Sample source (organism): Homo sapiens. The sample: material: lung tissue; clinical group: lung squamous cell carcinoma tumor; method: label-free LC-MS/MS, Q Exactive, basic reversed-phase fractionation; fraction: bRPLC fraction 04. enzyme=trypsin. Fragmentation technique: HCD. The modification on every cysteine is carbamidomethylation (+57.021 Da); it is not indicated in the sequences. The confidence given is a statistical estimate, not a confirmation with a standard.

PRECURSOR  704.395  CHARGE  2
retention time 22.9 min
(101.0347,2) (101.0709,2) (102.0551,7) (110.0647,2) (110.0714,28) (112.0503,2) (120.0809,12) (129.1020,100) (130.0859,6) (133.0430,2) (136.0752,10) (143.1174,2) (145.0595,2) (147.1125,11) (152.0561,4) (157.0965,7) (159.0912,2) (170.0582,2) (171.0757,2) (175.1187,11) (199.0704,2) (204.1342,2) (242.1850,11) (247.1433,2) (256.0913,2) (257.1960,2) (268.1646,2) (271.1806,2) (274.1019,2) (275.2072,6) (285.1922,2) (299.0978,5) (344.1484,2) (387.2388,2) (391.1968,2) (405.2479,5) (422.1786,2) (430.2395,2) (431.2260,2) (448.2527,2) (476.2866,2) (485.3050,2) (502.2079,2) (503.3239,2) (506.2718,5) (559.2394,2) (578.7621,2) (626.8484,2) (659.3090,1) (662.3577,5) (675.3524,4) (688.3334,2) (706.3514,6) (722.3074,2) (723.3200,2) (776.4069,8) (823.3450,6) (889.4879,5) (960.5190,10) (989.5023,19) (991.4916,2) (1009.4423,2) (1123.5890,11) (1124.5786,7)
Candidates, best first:
1) [Carbamyl]-LKYALTGDEVKK (99%)
PTMs: carbamylation on the N-terminus
Molecular formula: C63H106N16O20
Intensity explained: 54%
Cleavages seen: 9 of 11
Observed mass: 1406.775 Da
Order taken from the database: G7-D8, E9-V10
Interpreted peaks:
147.1125 → y1
275.2072 → y2
503.3239 → y4
675.3524 → y6
776.4069 → y7
889.4879 → y8
960.5190 → y9
1123.5890 → y10
157.0965 → b1
285.1922 → b2
448.2527 → b3
130.0859 → y1-NH3
485.3050 → y4-H2O
268.1646 → b2-NH3
430.2395 → b3-H2O
431.2260 → b3-NH3
129.1020 → a1
257.1960 → a2
256.0913 → int(TGD-H2O)
274.1019 → int(TGD)
476.2866 → int(KYAL)
102.0551 → imm(E)
136.0752 → imm(Y)